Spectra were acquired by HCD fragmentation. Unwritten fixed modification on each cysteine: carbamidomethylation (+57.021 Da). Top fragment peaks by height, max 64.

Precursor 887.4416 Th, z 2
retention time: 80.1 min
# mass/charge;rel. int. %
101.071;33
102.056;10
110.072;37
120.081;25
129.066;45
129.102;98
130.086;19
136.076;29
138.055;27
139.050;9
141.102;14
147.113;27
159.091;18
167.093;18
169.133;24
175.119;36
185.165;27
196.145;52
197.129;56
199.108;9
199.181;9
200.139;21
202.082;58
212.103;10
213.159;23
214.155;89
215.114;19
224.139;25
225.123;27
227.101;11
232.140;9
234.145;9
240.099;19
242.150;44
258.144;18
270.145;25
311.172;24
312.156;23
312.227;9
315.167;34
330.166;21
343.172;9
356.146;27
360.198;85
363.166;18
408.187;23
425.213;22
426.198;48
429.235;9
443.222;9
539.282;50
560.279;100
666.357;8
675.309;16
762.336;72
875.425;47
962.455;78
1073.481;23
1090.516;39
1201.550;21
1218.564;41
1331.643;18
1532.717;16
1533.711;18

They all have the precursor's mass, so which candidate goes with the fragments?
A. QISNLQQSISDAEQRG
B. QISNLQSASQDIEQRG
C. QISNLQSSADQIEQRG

It is A, QISNLQQSISDAEQRG.

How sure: very strong, 99%
Peak labels: 232.140 (y2); 360.198 (y3); 560.279 (y5); 675.309 (y6); 762.336 (y7); 875.425 (y8); 962.455 (y9); 1090.516 (y10); 1218.564 (y11); 1331.643 (y12); 1532.717 (y14); 242.150 (b2); 443.222 (b4); 215.114 (y2-17); 343.172 (y3-17); 1073.481 (y10-17); 1201.550 (y11-17); 224.139 (b2-18); 225.123 (b2-17); 311.172 (b3-18); 312.156 (b3-17); 425.213 (b4-18); 426.198 (b4-17); 539.282 (b5-17); 666.357 (b6-18); 101.071 (a1); 214.155 (a2); 202.082 (int. SN); 315.167 (int. ISN); 102.056 (Imm-E); 1533.711 (y14+i)